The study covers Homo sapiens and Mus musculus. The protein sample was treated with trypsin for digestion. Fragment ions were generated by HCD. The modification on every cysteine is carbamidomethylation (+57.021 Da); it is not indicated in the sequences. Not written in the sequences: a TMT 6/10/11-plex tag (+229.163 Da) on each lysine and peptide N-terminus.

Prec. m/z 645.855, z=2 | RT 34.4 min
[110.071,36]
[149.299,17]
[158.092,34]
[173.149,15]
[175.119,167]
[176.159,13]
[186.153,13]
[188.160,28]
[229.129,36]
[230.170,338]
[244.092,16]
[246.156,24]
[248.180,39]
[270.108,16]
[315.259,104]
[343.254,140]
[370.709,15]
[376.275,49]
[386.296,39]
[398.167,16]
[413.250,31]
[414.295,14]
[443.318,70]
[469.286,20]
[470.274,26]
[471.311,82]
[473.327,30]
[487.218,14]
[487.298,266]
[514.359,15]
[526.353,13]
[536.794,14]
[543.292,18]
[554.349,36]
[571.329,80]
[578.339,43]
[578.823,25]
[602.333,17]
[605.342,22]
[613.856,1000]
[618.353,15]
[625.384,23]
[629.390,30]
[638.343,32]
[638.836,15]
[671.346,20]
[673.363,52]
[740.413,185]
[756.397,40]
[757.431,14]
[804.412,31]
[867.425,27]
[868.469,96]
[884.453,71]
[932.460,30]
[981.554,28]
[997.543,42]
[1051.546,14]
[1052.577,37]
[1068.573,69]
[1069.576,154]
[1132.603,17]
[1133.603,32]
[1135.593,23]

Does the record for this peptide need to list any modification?
Yes: oxidation on M3.

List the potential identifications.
{"LQM[+15.9949]ADQIAR": "high, 99%"}

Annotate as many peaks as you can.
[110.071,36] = unknown
[149.299,17] = unknown
[158.092,34] = y1-NH3
[173.149,15] = unknown
[175.119,167] = y1
[176.159,13] = unknown
[186.153,13] = unknown
[188.160,28] = unknown
[229.129,36] = y2-NH3
[230.170,338] = intact tag
[244.092,16] = unknown
[246.156,24] = y2
[248.180,39] = unknown
[270.108,16] = unknown
[315.259,104] = a1
[343.254,140] = b1
[370.709,15] = unknown
[376.275,49] = unknown
[386.296,39] = unknown
[398.167,16] = unknown
[413.250,31] = unknown
[414.295,14] = unknown
[443.318,70] = a2
[469.286,20] = y4-H2O
[470.274,26] = y4-NH3
[471.311,82] = b2
[473.327,30] = unknown
[487.218,14] = unknown
[487.298,266] = y4
[514.359,15] = unknown
[526.353,13] = unknown
[536.794,14] = unknown
[543.292,18] = unknown
[554.349,36] = b3-CH4SO
[571.329,80] = unknown
[578.339,43] = unknown
[578.823,25] = unknown
[602.333,17] = y5
[605.342,22] = unknown
[613.856,1000] = precursor-CH4SO(2+)
[618.353,15] = b3
[625.384,23] = b4-CH4SO
[629.390,30] = unknown
[638.343,32] = unknown
[638.836,15] = unknown
[671.346,20] = unknown
[673.363,52] = y6
[740.413,185] = b5-CH4SO
[756.397,40] = y7-CH4SO
[757.431,14] = unknown
[804.412,31] = b5
[867.425,27] = unknown
[868.469,96] = b6-CH4SO
[884.453,71] = y8-CH4SO
[932.460,30] = unknown
[981.554,28] = b7-CH4SO
[997.543,42] = unknown
[1051.546,14] = unknown
[1052.577,37] = unknown
[1068.573,69] = unknown
[1069.576,154] = unknown
[1132.603,17] = unknown
[1133.603,32] = unknown
[1135.593,23] = unknown